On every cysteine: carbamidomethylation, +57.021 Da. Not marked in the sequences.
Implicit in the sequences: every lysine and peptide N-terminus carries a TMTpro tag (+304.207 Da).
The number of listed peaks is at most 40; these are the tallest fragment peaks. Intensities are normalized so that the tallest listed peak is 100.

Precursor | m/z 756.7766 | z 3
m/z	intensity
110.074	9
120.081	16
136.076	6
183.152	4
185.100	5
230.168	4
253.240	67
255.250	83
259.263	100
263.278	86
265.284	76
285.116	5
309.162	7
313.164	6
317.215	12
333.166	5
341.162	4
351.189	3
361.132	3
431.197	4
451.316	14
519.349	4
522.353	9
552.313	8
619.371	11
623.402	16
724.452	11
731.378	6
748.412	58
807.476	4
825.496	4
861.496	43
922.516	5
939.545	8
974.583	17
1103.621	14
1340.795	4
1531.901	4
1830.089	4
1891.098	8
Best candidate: VSQEILELLNTTTAK
Chance of being right: 99%
Lower-ranked matches: none
Molecular formula: C88[13C]14H176N20[15N]4O32
Monoisotopic mass: 2267.3234 Da
Precursor error: -6.8 ppm
Share of listed intensity explained: 28%
Bonds covered: 11 of 14
Observed mass: 2267.308 Da
Fragment matches: 451.316 is y1, 522.353 is y2, 623.402 is y3, 724.452 is y4, 825.496 is y5, 939.545 is y6, 619.371 is b3, 748.412 is b4, 861.496 is b5, 974.583 is b6, 1103.621 is b7, 922.516 is y6-NH3

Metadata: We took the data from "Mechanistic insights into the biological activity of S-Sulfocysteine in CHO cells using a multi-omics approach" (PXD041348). The sample was sourced from Cricetulus griseus. Conditions of this sample: run type: fraction series; strain: CHO-K1 GS; material: cells; extract: tryptic peptides, high pH reversed-phase fraction; fraction: fraction 4. Enzyme used for proteolysis: trypsin. Spectra were acquired on timsTOF Pro.